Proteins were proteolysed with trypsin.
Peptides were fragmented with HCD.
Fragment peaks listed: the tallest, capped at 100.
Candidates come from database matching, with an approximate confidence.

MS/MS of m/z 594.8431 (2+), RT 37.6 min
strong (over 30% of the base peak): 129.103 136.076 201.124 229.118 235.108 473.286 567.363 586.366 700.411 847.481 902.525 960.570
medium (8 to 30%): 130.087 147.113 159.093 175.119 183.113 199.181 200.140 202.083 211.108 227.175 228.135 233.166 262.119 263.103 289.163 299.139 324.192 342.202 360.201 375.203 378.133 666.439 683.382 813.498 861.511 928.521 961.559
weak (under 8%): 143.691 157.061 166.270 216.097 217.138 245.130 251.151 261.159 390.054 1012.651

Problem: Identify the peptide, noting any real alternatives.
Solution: {"EVLFNLLANR": 0.99}

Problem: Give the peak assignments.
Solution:
| m/z | ion |
|---|---|
| 175.119 | y1 |
| 199.181 | int LL-28 |
| 200.140 | int NL-28 |
| 201.124 | a2 |
| 211.108 | b2-18 |
| 227.175 | int LL |
| 228.135 | int NL |
| 229.118 | b2 |
| 233.166 | int LF-28 |
| 261.159 | int LF |
| 262.119 | int FN |
| 289.163 | y2 |
| 324.192 | b3-18 |
| 342.202 | b3 |
| 360.201 | y3 |
| 375.203 | int LFN |
| 473.286 | y4 |
| 586.366 | y5 |
| 683.382 | y6-17 |
| 700.411 | y6 |
| 847.481 | y7 |
| 960.570 | y8 |
Probable co-eluting peptide: DFDFVPPVVR, charge 2, m/z 595.82; its peaks: b2 263.103, b3 378.133, y5 567.363, y7 813.498, y8 928.521